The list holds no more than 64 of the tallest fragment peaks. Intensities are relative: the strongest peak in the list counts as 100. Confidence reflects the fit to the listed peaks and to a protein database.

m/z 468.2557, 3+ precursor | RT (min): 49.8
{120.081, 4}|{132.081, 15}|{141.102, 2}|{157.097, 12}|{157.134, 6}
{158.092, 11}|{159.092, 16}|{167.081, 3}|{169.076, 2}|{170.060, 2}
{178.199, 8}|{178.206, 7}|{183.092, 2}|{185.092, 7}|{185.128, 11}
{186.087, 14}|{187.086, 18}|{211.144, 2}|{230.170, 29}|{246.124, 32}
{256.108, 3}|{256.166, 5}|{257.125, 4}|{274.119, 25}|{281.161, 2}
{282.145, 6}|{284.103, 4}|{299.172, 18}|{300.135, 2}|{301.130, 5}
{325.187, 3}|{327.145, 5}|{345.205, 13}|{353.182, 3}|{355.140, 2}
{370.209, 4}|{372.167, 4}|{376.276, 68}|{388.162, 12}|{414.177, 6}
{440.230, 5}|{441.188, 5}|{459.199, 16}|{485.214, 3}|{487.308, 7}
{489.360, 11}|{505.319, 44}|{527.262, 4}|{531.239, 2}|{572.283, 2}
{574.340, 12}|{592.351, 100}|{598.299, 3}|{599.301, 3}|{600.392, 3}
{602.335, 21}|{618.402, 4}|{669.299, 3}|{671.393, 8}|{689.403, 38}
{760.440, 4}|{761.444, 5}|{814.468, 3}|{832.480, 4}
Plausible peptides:
* SWNALAAPSEK(tmt) (firm, 99%)
Share of listed intensity explained: 75%
Bonds covered: 9 of 10
From protein: Cytoplasmic aconitate hydratase (Aco1, P28271)
Position in protein: 622-632
Observed mass: 1401.745 Da
Order not shown by the fragments: S1-W2
Ion assignments: 157.097 int PS-28, 157.134 int AL-28, 158.092 int NA-28, 159.092 Imm-W, 167.081 int PS-18, 185.092 int PS, 185.128 int AL, 186.087 int NA, 230.170 cleaved tag, 246.124 a2, 256.108 b2-18, 256.166 int ALA, 274.119 b2, 299.172 int NAL, 301.130 int WN, 345.205 y4(2+), 370.209 int NALA, 372.167 int WNA, 376.276 y1, 388.162 b3, 441.188 b4-18, 459.199 b4, 487.308 y2-18, 505.319 y2, 572.283 b5, 574.340 y3-18, 592.351 y3, 671.393 y4-18, 689.403 y4, 760.440 y5

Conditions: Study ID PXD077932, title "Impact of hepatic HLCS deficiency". Source species: Mus musculus. Conditions of this sample: run type: fraction series; material: liver; genotype: Hlcs floxed; time: 24 h fasted; tmt mix: eGFP-injected control and iCre-injected Hlcs liver knockout; fraction: 16. The peptides result from digestion with trypsin. The peptide ions were fragmented by HCD; the mass spectrometer was Orbitrap Fusion Lumos.